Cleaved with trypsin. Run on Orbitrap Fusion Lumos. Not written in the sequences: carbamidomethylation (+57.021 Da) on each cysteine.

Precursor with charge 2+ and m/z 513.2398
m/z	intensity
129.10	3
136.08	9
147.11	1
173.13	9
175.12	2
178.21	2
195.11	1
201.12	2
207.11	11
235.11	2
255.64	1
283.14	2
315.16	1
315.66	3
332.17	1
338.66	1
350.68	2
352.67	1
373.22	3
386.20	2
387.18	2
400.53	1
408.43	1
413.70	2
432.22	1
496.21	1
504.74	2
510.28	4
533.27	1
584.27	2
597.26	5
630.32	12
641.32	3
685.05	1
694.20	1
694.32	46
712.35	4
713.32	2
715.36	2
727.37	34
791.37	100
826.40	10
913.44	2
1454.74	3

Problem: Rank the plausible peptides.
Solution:
- AYPPTSM[Oxidation]SR (confidence 98%)

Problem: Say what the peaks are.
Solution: 136.08 is immonium Y | 175.12 is y1 | 195.11 is int. PP | 207.11 is a2 | 235.11 is b2 | 338.66 is y6-18^2+ | 387.18 is y7-18^2+ | 432.22 is y4-64 | 496.21 is y4 | 597.26 is y5 | 630.32 is y6-64 | 694.32 is y6 | 727.37 is y7-64 | 791.37 is y7

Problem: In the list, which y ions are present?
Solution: y1, y4, y5, y6 and y7.